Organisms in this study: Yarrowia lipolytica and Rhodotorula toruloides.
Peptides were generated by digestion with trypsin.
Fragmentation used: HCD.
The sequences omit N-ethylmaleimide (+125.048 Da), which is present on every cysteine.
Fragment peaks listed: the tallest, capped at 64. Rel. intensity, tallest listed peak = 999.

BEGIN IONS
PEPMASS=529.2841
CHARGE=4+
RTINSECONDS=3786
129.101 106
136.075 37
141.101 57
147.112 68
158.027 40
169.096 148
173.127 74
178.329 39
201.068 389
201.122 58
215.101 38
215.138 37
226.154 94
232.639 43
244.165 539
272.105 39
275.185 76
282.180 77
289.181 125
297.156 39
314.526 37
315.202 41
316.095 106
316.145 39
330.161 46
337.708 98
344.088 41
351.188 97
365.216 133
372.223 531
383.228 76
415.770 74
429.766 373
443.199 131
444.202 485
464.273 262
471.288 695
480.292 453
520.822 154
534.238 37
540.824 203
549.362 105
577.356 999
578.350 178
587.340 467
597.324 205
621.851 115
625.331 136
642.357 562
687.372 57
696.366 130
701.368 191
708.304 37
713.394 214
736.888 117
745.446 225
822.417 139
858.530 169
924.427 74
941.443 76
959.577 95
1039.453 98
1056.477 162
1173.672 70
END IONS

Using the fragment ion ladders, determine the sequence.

Since the precursor at m/z 529.2841 has charge 4+, its neutral mass is 2113.107 Da.

y ions in order from the C-terminus, measured from water plus a proton (19.018):
y1 147.112: +128.094 = K
y2 244.165: +97.053 = P
y3 315.202: +71.037 = A
y4 372.223: +57.021 = G
y5 471.288: +99.065 = V
y7 642.357: +171.069 = a gap that could be G + N
y8 713.394: +71.037 = A
y9 941.443: +228.049 = C(+125.05)
y10 1056.477: +115.034 = D
From the last y ion up to MH+: 1057.64 = a gap, not read here

b ions in order from the N-terminus, measured from a proton (1.007):
b(n) 351.188: +350.181 = a gap, not read here
b(n) 464.273: +113.085 = L/I
b(n) 577.356: +113.083 = L/I
b(n) 745.446: +168.090 = a gap that could be A + P
b(n) 858.530: +113.084 = L/I
b(n) 959.577: +101.047 = T
b(n) 1173.672: +214.095 = a gap that could be D + V

The complement of y 1056.477 lies 99.07 from b 959.577: V

The steps fix (350.181 Da)LL(168.090 Da)LTVDCA(171.069 Da)VGAPK, where a mass stands for residues that they leave open. Mass does not tell L from I, so L stands for either.

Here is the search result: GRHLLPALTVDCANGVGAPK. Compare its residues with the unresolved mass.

350.181 Da is GRH, whose residues add up to 350.181.
168.090 Da is PA, whose residues add up to 168.090.
171.069 Da is NG, whose residues add up to 171.064.
Peptide mass: 2113.110 Da (calculated).

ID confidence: 99%
Labelled peaks:
129.101: y1-H2O
141.101: int. PA-CO
147.112: y1
169.096: int. PA
173.127: int. TV-CO
201.122: int. TV
215.101: int. VD
215.138: int. LT
226.154: y2-H2O
232.639: b4++
244.165: y2
282.180: int. LPA
289.181: b5++
315.202: y3
316.095: int. DC-CO
337.708: b6++
344.088: int. DC
351.188: b3
372.223: y4
383.228: int. PALT
429.766: b8++
464.273: b4
471.288: y5
480.292: b9++
520.822: b10-H2O++
549.362: a5
577.356: b5
587.340: b11++
597.324: int. PALTVD
625.331: y7-NH3
642.357: y7
696.366: y8-NH3
701.368: b12++
713.394: y8
736.888: b13++
745.446: b7
822.417: b15++
858.530: b8
924.427: y9-NH3
941.443: y9
959.577: b9
1039.453: y10-NH3
1056.477: y10
1173.672: b11